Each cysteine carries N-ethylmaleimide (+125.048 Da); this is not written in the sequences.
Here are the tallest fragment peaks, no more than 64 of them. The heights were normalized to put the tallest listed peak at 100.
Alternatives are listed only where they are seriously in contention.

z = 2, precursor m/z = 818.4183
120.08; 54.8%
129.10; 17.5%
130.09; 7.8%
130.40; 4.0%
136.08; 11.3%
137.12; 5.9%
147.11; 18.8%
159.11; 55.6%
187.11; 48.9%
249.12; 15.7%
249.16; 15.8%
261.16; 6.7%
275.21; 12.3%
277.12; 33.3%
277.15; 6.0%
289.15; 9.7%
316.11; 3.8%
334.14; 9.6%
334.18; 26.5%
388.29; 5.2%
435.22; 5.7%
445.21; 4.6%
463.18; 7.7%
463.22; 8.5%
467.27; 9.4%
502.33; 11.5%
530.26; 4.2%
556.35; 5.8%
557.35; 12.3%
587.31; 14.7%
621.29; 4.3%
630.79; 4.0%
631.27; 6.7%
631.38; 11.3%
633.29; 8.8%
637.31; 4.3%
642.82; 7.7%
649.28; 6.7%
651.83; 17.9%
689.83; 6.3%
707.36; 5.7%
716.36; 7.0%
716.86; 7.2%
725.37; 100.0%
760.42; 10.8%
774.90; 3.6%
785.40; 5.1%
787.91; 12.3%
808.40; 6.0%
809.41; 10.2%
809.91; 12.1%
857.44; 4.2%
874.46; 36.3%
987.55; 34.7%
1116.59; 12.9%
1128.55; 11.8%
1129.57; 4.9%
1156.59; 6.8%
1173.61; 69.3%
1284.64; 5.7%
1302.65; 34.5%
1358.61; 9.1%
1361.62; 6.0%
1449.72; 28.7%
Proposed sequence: SVFEGELNEENLKK, 0.99
PTMs: none
Chemical formula: C71H114N18O26
Matched intensity: 83%
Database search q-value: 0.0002
Protein match: Protein disulfide-isomerase (Pdi, P54399)
Protein's organism: Drosophila melanogaster
Precursor neutral mass: 1634.822 Da
Assignments: y1+ (147.11); y2+ (275.21); y3+ (388.29); y4+ (502.33); y5+ (631.38); y6+ (760.42); y7+ (874.46); y8+ (987.55); y9+ (1116.59); y10+ (1173.61); y10++ (587.31); y11+ (1302.65); y11++ (651.83); y12+ (1449.72); y12++ (725.37); y13++ (774.90); b2+ (187.11); b3+ (334.18); b4+ (463.22); b6+ (649.28); b12+ (1361.62); y1-H2O+ (129.10); y1-NH3+ (130.09); y7-NH3+ (857.44); y10-NH3+ (1156.59); y11-H2O+ (1284.64); y11-H2O++ (642.82); y12-H2O++ (716.36); y12-NH3++ (716.86); b4-H2O+ (445.21); b6-H2O+ (631.27); a2+ (159.11); a4+ (435.22); a6+ (621.29); p-H2O++ (809.41); p-NH3++ (809.91); int(FE-CO) (249.12); int(FE) (277.12); int(EGE) (316.11); int(FEG) (334.14); int(FEGE) (463.18); Imm-F (120.08)

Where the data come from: In terms of species, the sample is from Drosophila melanogaster. Recorded for this sample: strain: S2R+; material: cells; silac mix: Hakai knockdown (heavy) vs lacZ control knockdown (light), forward. Digestion: trypsin. MS/MS on Q Exactive Plus, fragmentation by HCD.